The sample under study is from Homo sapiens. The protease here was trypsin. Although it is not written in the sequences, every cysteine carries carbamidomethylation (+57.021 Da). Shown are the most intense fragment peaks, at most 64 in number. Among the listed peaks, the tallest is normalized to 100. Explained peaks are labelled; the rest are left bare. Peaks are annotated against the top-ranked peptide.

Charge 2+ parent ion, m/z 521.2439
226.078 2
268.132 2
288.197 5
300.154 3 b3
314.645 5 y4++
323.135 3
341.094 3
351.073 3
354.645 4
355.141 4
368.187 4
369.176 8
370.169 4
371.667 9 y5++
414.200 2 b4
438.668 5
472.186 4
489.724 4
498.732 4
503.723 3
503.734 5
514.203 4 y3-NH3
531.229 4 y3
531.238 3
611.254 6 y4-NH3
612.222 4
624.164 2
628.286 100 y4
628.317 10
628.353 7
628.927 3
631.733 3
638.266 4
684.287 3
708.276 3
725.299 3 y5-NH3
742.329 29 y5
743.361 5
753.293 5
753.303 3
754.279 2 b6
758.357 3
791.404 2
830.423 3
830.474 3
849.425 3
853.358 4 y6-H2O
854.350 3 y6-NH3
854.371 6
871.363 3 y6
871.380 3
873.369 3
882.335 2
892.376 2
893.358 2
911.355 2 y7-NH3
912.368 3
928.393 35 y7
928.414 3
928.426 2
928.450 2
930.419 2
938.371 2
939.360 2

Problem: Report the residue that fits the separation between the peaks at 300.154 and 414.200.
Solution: A gap of 114.046 fits asparagine (N), residue mass 114.043.

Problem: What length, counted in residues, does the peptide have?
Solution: 8 residues long.

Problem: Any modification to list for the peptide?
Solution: Yes. Modification list: phosphorylation on Y6.

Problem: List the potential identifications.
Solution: LGENPY[+79.9663]IR
Estimated confidence: 99%
Alternative assignments: n/a

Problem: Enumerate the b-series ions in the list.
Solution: b3, b4 and b6.

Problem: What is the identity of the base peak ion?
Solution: m/z 628.286 is labelled y4, which refers to the last 4 residues (PYIR), charge 1+.

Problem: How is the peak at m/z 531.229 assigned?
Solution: Ion: y3. m/z: 531.229. Corresponds to the last 3 residues (YIR), charge 1+.

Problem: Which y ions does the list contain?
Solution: y3, y4, y5, y6 and y7.